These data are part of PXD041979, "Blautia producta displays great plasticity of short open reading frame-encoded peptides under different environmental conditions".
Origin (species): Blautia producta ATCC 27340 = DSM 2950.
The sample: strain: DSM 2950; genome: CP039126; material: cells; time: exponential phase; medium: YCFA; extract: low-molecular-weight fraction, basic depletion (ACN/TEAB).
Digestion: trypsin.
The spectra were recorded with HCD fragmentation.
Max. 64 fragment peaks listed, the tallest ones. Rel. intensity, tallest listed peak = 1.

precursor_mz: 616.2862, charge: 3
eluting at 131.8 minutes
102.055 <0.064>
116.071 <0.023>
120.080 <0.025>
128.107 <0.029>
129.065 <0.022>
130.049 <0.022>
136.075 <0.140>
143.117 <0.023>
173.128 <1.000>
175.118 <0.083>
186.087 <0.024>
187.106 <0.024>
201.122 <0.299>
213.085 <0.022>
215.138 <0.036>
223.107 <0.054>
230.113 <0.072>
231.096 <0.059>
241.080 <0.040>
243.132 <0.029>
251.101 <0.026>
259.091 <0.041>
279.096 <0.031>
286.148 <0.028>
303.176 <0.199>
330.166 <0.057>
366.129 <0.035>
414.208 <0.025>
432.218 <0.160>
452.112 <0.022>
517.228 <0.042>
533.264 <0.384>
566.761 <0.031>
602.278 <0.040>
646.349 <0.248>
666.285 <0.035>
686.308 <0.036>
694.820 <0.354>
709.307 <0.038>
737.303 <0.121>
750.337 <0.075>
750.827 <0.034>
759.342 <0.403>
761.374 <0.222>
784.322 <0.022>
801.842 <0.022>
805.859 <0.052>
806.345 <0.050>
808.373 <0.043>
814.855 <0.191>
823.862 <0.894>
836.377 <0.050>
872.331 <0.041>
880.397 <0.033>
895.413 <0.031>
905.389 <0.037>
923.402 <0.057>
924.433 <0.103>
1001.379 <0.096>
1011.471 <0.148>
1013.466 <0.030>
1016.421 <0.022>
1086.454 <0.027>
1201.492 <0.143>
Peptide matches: unknown